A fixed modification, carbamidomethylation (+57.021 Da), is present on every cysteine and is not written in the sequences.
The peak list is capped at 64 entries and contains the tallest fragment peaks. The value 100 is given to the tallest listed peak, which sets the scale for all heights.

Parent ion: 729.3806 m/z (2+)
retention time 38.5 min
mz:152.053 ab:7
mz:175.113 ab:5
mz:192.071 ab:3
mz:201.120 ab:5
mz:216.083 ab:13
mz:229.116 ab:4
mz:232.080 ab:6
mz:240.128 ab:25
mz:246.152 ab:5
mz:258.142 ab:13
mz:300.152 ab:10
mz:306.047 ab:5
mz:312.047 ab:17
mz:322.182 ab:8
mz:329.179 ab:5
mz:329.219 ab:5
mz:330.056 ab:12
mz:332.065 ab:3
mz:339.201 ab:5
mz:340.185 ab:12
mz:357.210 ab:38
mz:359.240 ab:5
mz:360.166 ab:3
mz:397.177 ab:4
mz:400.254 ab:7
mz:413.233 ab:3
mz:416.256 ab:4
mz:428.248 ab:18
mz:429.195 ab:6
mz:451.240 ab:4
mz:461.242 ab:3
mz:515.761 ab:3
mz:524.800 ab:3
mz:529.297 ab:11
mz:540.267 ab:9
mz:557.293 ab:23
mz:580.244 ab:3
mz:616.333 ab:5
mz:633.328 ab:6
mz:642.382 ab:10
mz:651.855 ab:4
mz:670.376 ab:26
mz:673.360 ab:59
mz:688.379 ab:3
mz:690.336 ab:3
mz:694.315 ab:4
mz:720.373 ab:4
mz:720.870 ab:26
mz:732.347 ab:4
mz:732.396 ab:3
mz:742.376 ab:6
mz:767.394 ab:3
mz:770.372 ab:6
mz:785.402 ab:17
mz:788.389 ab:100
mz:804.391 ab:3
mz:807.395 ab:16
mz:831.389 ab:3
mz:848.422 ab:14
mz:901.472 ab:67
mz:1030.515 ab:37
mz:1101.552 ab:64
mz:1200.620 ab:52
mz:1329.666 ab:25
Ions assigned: 229.116: int EV | 246.152: y2+ | 258.142: b2+ | 329.219: a3+ | 339.201: b3-H2O+ | 340.185: b3-NH3+ | 357.210: b3+ | 359.240: y3+ | 400.254: a4+ | 428.248: b4+ | 429.195: int EVAE | 451.240: y8++ | 515.761: y9++ | 529.297: a5+ | 540.267: b5-NH3+ | 557.293: b5+ | 642.382: a6+ | 670.376: b6+ | 673.360: y6+ | 720.373: precursor-H2O++ | 720.870: precursor-NH3++ | 767.394: b7-H2O+ | 770.372: y7-H2O+ | 785.402: b7+ | 788.389: y7+ | 901.472: y8+ | 1030.515: y9+ | 1101.552: y10+ | 1200.620: y11+ | 1329.666: y12+
Proposed peptide: KEVAELDGQELAR, 0.99
Modifications: none | Theoretical neutral mass: 1456.7522 Da | Precursor error: -3.8 ppm | Observed mass: 1456.747 Da

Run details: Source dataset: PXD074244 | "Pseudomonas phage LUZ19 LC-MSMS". Organism(s): Pseudomonas phage LUZ19. Digest: trypsin. Mass spectrometer: impact II.